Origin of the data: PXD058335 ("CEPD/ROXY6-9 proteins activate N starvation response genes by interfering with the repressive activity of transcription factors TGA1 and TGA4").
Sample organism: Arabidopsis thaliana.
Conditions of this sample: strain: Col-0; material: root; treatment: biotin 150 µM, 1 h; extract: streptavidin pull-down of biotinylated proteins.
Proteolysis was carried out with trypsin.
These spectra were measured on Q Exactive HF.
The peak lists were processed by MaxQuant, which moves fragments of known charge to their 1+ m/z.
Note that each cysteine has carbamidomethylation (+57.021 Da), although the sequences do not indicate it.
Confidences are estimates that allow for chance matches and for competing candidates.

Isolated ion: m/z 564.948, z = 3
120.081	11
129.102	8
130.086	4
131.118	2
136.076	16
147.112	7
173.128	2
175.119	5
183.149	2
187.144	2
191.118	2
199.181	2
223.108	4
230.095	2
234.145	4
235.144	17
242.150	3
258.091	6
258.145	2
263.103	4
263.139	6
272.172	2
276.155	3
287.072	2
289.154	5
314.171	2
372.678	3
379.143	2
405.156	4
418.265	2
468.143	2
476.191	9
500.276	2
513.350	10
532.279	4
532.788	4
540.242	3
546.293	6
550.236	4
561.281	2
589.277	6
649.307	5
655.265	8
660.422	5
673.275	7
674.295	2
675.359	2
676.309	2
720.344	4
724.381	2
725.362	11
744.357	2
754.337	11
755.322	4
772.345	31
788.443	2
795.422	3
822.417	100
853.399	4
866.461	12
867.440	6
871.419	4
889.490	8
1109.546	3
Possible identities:
#1 EGNKEDVVPCFALSK (prob. 99%)
Share of listed intensity explained: 60% | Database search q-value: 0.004 | Measured neutral mass: 1691.822 Da
Explained peaks:
m/z 147.11: y1
m/z 234.15: y2
m/z 418.27: y4
m/z 725.36: y6
m/z 822.42: y7
m/z 673.28: b6
m/z 772.35: b7
m/z 871.42: b8
m/z 129.10: y1-H2O
m/z 130.09: y1-NH3
m/z 540.24: b5-H2O
m/z 655.27: b6-H2O
m/z 754.34: b7-H2O
m/z 755.32: b7-NH3
m/z 853.40: b8-H2O
m/z 230.10: int PC-CO
m/z 258.09: int PC
m/z 258.15: int KE
m/z 314.17: int DVV
m/z 379.14: int CFA
m/z 405.16: int PCF
m/z 476.19: int PCFA
m/z 589.28: int PCFAL
m/z 676.31: int PCFALS
m/z 120.08: imm(F)